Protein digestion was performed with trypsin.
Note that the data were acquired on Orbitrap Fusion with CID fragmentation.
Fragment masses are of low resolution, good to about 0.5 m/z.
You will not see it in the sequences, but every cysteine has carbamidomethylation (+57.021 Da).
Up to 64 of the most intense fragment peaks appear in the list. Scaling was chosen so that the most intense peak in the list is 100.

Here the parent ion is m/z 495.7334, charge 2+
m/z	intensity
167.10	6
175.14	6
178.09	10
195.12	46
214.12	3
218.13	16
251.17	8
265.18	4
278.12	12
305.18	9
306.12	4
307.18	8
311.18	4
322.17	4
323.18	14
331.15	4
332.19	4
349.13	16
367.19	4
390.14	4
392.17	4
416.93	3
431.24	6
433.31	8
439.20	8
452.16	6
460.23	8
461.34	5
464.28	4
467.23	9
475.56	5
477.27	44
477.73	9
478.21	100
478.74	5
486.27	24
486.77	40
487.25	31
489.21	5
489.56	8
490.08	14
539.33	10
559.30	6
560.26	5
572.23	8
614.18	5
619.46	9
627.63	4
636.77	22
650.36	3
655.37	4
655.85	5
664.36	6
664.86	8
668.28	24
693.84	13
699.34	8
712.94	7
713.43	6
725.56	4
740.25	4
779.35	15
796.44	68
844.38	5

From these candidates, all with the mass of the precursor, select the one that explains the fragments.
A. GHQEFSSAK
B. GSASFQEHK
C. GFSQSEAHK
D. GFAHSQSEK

A

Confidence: 0.99
Interpreted peaks: 218.13 is y2, 392.17 is y4, 539.33 is y5, 796.44 is y7, 467.23 is y8++, 195.12 is b2, 323.18 is b3, 452.16 is b4, 844.38 is b8, 650.36 is y6-H2O, 779.35 is y7-NH3, 178.09 is b2-NH3, 167.10 is a2, 305.18 is y3 or b3-H2O, 668.28 is y6 or b6-H2O, 486.77 is parent-H2O++